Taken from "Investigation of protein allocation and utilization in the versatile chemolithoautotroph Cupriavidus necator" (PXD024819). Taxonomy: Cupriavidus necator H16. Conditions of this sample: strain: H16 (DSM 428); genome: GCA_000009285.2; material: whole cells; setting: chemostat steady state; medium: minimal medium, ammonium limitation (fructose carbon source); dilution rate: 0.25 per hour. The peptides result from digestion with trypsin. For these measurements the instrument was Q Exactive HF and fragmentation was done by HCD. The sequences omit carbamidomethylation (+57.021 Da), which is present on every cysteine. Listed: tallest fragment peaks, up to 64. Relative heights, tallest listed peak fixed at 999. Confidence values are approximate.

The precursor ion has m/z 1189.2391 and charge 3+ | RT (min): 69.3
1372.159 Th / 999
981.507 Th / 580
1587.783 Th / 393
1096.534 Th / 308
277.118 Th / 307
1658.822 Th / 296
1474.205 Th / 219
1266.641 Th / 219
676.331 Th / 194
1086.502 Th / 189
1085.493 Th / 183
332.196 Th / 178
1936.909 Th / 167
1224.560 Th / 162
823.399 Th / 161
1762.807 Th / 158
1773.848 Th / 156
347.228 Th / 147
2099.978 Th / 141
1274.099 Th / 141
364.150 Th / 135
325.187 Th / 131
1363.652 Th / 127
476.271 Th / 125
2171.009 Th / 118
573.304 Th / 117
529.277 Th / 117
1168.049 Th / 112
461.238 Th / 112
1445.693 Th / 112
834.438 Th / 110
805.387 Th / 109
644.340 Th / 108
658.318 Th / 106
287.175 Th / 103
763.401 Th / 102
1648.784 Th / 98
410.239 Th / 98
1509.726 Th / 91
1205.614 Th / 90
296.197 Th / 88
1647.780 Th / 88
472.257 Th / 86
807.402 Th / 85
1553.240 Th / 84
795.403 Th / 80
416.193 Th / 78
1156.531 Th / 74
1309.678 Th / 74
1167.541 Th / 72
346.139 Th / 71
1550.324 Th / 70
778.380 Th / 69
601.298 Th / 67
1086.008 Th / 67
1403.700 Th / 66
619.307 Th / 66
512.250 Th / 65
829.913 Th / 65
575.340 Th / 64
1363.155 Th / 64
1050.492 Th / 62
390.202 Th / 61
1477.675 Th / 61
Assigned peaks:
- 347.228: y3 +SLK
- 476.271: y4 +E
- 575.340: y5 +V
- 763.401: y7 +GM
- 834.438: y8 +A
- 981.507: y9 +F
- 1096.534: y10 +N[Deamidated]
- 1266.641: y12 +GL
- 1403.700: y13 +H
- 1587.783: y15 +PS
- 1658.822: y16 +A
- 829.913: y16(2+)
- 1773.848: y17 +D
- 1936.909: y18 +Y
- 2099.978: y19 +Y
- 1050.492: y19(2+)
- 2171.009: y20 +A
- 1086.008: y20(2+)
- 1167.541: y21(2+) +Y
- 1224.560: y22(2+) +N
- 1274.099: y23(2+) +V
- 1372.159: y25(2+) +PV
- 1445.693: y26(2+) +F
- 1474.205: y27(2+) +G
- 1509.726: y28(2+) +A
- 1553.240: y29(2+) +S
- 332.196: b3 +ALF
- 461.238: b4 +E
- 619.307: b6 +SA
- 676.331: b7 +G
- 823.399: b8 +F
- 1363.155: y25-18(2+)
- 1363.652: y25-17(2+)
- 601.298: b6-18
- 658.318: b7-18
- 805.387: b8-18
- 795.403: a8
- 277.118: int. FE
- 296.197: int. PVV
- 346.139: int. FES-18
- 364.150: int. FES
- 390.202: int. LFE
- 410.239: int. PVVN
- 573.304: int. PVVNY
- 644.340: int. PVVNYA
- 1168.049: y21(2+) isotope
Putative peptide: ALFESAGFPVVNYAYYDAPSHGLN[Deamidated]FAGMVESLK (99%)
PTMs: deamidation on N24
Theoretical neutral mass: 3564.6912 Da
Precursor mass error: +1.2 ppm
Explained intensity: 80%
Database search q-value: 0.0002
Taxon: Cupriavidus necator
Measured neutral mass: 3564.695 Da